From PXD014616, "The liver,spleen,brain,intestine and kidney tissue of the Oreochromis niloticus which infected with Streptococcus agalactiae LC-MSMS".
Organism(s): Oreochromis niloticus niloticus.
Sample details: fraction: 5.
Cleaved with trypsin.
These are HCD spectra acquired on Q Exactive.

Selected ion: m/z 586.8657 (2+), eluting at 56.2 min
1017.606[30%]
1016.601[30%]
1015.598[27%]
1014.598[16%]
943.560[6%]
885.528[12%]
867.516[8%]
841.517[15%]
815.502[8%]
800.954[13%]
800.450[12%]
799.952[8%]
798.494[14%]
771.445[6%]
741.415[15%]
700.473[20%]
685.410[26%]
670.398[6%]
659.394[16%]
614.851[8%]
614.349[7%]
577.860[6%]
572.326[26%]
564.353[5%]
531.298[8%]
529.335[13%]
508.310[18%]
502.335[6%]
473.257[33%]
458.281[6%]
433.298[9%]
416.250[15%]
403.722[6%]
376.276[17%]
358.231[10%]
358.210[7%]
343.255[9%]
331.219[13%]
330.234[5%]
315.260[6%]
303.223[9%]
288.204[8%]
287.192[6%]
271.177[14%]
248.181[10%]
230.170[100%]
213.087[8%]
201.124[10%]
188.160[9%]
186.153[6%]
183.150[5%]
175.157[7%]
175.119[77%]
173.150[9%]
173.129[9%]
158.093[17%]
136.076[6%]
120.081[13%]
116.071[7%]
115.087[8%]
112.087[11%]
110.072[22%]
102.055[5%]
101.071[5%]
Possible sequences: {"[+229.1629]-QDVILSLR": "99%"}
Calculated monoisotopic mass: 1171.7128 Da; Precursor error: +3.5 ppm; Bonds covered: 7 of 7; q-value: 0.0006; Source protein: Translocase of outer mitochondrial membrane 5 homolog (yeast) (TOMM5, A0A669EVC4); Organism: Oreochromis niloticus; Neutral mass: 1171.717 Da; Order not fixed by the main ion series: none
Annotation: 230.170 = tag ion; 175.119 = y1; 473.257 = b2; 572.326 = b3; 685.410 = b4; 700.473 = y6; 158.093 = y1-NH3; 798.494 = b5; 271.177 = y2-NH3; 885.528 = b6; 112.087 = immonium R-NH3; 358.231 = b1; 867.516 = b6-H2O; 815.502 = y7; 288.204 = y2; 358.210 = y3-NH3; 577.860 = prec-H2O^2; 330.234 = a1; 101.071 = immonium Q